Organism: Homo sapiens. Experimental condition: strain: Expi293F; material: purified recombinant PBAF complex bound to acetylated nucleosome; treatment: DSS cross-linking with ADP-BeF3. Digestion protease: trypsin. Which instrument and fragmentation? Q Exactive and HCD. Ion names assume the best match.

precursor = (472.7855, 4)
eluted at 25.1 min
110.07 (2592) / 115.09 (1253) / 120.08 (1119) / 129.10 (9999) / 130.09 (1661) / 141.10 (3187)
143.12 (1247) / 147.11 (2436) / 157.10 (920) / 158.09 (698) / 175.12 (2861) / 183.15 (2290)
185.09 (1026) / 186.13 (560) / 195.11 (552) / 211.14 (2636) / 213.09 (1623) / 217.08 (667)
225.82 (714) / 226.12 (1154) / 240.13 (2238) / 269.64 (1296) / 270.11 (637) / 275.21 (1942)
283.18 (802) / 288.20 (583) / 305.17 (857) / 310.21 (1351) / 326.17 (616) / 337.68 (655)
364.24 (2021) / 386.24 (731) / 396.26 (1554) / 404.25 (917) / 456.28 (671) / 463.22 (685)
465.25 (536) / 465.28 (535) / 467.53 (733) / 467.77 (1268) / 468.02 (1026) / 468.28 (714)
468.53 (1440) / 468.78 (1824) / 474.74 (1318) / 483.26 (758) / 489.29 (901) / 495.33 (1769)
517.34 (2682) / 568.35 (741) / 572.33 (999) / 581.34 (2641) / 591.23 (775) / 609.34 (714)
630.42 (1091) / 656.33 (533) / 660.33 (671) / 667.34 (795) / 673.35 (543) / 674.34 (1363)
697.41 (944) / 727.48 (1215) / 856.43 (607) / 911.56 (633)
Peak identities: y1 147.11, y2 275.21, y3 404.25, y4 517.34, y5 630.42, y6 727.48, y6++ 364.24, y8 911.56, y8++ 456.28, y12++ 697.41, y12+++ 465.28, y15+++ 568.35, b2 283.18, b3 396.26, b4 495.33, b8++ 489.29, b10++ 581.34, y1-H2O 129.10, y1-NH3 130.09, y3-H2O 386.24, b10-H2O++ 572.33, p-H2O++++ 468.28, p-NH3++++ 468.53, PIV internal 310.21, PQKE internal 483.26, PQKEPS internal 667.34
Interpretation: K[Carbamidomethyl]PIVPQKEPSPLLEKK
Probability correct: 0.45
Alternative assignments: [Carbamidomethyl]-KPIVPQKEPSPLLEKK, 0.40
Too few site-determining ions to place the modification firmly.
Protein match: Protein polybromo-1 (PBRM1, Q86U86); Species: Homo sapiens